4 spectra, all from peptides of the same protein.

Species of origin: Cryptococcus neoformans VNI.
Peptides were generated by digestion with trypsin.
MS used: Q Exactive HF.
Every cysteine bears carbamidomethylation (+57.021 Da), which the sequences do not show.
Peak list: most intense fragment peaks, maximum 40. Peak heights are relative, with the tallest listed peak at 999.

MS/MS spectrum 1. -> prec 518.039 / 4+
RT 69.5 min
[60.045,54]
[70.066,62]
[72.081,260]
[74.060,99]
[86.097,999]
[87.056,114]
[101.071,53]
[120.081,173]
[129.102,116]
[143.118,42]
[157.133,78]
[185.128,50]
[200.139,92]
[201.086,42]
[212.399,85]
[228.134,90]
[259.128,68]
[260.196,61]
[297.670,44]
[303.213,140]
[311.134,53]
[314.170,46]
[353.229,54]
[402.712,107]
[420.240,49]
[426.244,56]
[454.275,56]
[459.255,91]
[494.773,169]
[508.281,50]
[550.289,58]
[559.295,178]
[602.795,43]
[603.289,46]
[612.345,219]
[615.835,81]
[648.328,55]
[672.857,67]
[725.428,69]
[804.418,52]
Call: RPVTTGLNLEAIGVETDKR
Estimated confidence: 99%
Other possibilities: -
Fragment assignments:
303.21: y2
648.33: y5
804.42: y7
402.71: y7^2+
459.26: y8^2+
494.77: y9^2+
559.30: y10^2+
615.84: y11^2+
672.86: y12^2+
353.23: b3
454.28: b4
612.35: b6
725.43: b7
420.24: b8^2+
550.29: y10-H2O^2+
297.67: b6-H2O^2+
157.13: int(AI-CO)
185.13: int(AI)
200.14: int(LN-CO)
201.09: int(EA)
228.13: int(LN)
314.17: int(LEA)
70.07: P immonium
72.08: V immonium
74.06: T immonium
86.10: L/I immonium
87.06: N immonium

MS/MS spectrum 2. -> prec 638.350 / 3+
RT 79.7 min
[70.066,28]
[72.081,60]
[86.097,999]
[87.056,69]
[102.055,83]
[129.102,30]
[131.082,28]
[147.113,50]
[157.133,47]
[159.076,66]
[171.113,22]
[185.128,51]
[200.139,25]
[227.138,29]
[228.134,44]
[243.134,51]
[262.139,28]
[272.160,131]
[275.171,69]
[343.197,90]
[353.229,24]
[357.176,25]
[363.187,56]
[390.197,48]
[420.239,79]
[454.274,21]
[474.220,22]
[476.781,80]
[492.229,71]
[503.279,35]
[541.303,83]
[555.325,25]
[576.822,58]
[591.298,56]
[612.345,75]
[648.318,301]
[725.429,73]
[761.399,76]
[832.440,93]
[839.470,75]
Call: RPVTTGLNLEAIGVETDK
Estimated confidence: 99%
Other possibilities: -
Fragment assignments:
147.11: y1
262.14: y2
363.19: y3
492.23: y4
591.30: y5
648.32: y6
761.40: y7
832.44: y8
353.23: b3
454.27: b4
555.33: b5
612.35: b6
725.43: b7
839.47: b8
420.24: b8^2+
476.78: b9^2+
541.30: b10^2+
576.82: b11^2+
129.10: y1-H2O
474.22: y4-H2O
131.08: int(TG-CO)
157.13: int(AI-CO)
159.08: int(TG)
171.11: int(GL)
185.13: int(AI)
200.14: int(LN-CO)
228.13: int(LN)
243.13: int(LE)
272.16: int(TGL)
357.18: int(NLE)
70.07: P immonium
72.08: V immonium
86.10: L/I immonium
87.06: N immonium
102.06: E immonium

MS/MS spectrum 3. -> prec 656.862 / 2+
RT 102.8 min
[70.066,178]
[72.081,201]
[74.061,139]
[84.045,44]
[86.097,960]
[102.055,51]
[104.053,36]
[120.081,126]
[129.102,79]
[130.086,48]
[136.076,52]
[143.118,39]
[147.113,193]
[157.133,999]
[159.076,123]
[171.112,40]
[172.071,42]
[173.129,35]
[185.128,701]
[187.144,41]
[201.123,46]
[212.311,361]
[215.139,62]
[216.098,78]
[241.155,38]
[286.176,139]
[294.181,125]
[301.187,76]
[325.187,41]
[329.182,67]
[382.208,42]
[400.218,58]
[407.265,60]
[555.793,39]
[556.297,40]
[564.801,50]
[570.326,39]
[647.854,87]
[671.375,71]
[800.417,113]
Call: ALTGGIETYLFK
Estimated confidence: 99%
Other possibilities: -
Fragment assignments:
147.11: y1
294.18: y2
407.27: y3
570.33: y4
671.38: y5
800.42: y6
564.80: y10^2+
185.13: b2
286.18: b3
400.22: b5
129.10: y1-H2O
130.09: y1-NH3
555.79: y10-H2O^2+
325.19: b4-H2O
382.21: b5-H2O
157.13: a2
647.85: parent-H2O^2+
143.12: int(GI-CO)
159.08: int(TG)
171.11: int(GI)
187.14: int(LT-CO)
215.14: int(LT)
216.10: int(TGG)
329.18: int(LTGG)
74.06: T immonium
84.05: E-H2O immonium
86.10: L/I immonium
102.06: E immonium
120.08: F immonium
136.08: Y immonium
556.30: y10-H2O^2+ isotope

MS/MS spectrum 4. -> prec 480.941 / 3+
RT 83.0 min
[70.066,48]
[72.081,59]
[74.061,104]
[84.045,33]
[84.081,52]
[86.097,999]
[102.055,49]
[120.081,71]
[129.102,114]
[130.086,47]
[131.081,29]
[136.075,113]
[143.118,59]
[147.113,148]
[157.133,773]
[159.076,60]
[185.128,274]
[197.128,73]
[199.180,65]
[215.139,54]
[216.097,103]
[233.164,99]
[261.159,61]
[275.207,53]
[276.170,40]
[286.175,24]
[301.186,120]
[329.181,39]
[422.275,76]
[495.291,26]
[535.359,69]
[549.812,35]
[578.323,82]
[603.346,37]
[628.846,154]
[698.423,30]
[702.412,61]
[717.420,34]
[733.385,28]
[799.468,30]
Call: ALTGGIETYLFKK
Estimated confidence: 99%
Other possibilities: -
Fragment assignments:
147.11: y1
74.06: y1^2+
275.21: y2
422.28: y3
535.36: y4
698.42: y5
799.47: y6
549.81: y9^2+
578.32: y10^2+
628.85: y11^2+
185.13: b2
286.18: b3
129.10: y1-H2O
130.09: y1-NH3
495.29: b6-H2O
157.13: a2
131.08: int(TG-CO)
159.08: int(TG)
197.13: int(LT-H2O)
215.14: int(LT)
216.10: int(TGG)
233.16: int(LF-CO)
261.16: int(LF)
276.17: int(FK)
329.18: int(LTGG)
84.05: E-H2O immonium
84.08: K-NH3 immonium
86.10: L/I immonium
102.06: E immonium
120.08: F immonium
136.08: Y immonium

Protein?
Dihydrolipoyl dehydrogenase (CNAG_07004, J9VKA9).

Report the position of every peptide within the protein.
ALTGGIETYLFK (137-148), ALTGGIETYLFKK (137-149), RPVTTGLNLEAIGVETDK (319-336), RPVTTGLNLEAIGVETDKR (319-337).

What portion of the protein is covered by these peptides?
32 of 511 residues; coverage 6%.